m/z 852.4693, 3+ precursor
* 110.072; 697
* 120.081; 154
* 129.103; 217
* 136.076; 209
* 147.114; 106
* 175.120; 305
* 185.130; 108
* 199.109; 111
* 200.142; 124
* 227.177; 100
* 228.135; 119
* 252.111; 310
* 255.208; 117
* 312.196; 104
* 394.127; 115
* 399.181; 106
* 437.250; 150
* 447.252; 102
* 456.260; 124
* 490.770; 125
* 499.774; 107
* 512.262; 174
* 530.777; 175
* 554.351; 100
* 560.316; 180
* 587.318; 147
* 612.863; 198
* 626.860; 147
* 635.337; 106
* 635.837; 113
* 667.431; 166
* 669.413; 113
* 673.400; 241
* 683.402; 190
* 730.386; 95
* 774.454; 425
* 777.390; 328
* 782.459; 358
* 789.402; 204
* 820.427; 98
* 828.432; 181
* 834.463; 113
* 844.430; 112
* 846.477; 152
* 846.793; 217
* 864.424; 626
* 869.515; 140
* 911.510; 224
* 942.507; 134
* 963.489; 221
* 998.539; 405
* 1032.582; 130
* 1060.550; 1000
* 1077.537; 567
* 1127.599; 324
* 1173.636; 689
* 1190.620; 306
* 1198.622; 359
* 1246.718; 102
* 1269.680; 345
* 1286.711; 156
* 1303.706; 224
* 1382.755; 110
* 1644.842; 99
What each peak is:
  110.072 imm. H
  120.081 b2-NH3(2+)
  136.076 imm. Y
  175.120 y1
  185.130 int. AL
  200.142 int. IN-CO
  227.177 int. II
  228.135 int. IN
  394.127 int. DYD
  447.252 y8-H2O(2+)
  456.260 y8(2+)
  490.770 y9-H2O(2+)
  499.774 y9(2+)
  530.777 b9(2+)
  554.351 b5
  560.316 y5
  587.318 b10(2+)
  635.337 y12(2+)
  635.837 y12(2+) M+1
  667.431 b6
  673.400 y6
  774.454 y7
  782.459 b7
  846.793 p-NH3(3+)
  911.510 y8
  998.539 y9
  1060.550 b9
  1127.599 y10
  1173.636 b10
  1198.622 y11
  1269.680 y12
  1286.711 b11
  1382.755 y13
  1644.842 b15
Match: RVINALDYDIIAAESHTISQAVR
Reliability: 0.90
Mods: none; Formula: C111H183N33O36; Error: +14.0 ppm; Protein match: 5-formyltetrahydrofolate cyclo-ligase (FAU1, P40099); Protein positions: 13-35; Species: Saccharomyces cerevisiae; Observed mass: 2554.386 Da; Stretches of unproven order: R1-A5, Y8-D9, S19-V22

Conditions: The sample comes from Saccharomyces cerevisiae. Conditions of this sample: material: mitochondria; genotype: fmp40 deletion; method: Orbitrap Exploris 480, DDA positive mode. Protease for the digest: trypsin. Fragmentation method: HCD.